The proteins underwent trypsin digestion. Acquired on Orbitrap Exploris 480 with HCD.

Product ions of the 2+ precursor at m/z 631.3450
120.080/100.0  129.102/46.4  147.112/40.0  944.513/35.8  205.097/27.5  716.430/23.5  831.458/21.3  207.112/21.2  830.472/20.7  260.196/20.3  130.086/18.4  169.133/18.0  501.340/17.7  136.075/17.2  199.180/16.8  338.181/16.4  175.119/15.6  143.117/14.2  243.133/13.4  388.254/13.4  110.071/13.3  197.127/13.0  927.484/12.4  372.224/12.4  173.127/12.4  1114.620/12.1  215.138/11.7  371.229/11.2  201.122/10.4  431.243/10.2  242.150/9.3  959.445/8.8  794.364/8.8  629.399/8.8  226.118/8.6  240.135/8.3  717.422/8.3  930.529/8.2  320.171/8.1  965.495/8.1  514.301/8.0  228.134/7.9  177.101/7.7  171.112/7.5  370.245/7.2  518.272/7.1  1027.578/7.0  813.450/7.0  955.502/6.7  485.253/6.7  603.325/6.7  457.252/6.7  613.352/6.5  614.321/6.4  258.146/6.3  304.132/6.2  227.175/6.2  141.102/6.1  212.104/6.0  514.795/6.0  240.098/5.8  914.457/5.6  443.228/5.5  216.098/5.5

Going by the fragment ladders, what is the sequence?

At charge 2+, a precursor m/z of 631.3450 gives a neutral mass of 1260.675 Da.

The y series is read from the C-terminus and starts from water plus a proton (19.018):
y1 147.112: +128.094 = K
y2 260.196: +113.084 = L/I
y3 388.254: +128.058 = Q
y4 501.340: +113.086 = L/I
y5 629.399: +128.059 = Q
y6 716.430: +87.031 = S
y7 830.472: +114.042 = N
y8 944.513: +114.041 = N
y10 1114.620: +170.107 = a mass that would fit A + V, or G + L/I
Intact peptide (MH+) less the final y ion: 147.06 = F

Partial sequence: F[170.107 Da]NNSQLQLK. Read L as L or I.

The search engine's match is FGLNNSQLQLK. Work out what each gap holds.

170.107 = GL (calculated 170.106)
Peptide mass: 1260.683 Da (calculated).

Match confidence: near certain
Peak labels:
Imm-F	120.08
y1-H2O	129.10
y1	147.11
y8	944.51
b2	205.10
y6	716.43
y7	830.47
y2	260.20
y1-NH3	130.09
y4	501.34
internal-GL-CO	143.12
y3	388.25
y8-NH3	927.48
y10	1114.62
y3-NH3	371.23
internal-QL	242.15
y5	629.40
internal-LN	228.13
a2	177.10
internal-GL	171.11
y3-H2O	370.25
y7-NH3	813.45
internal-SQ	216.10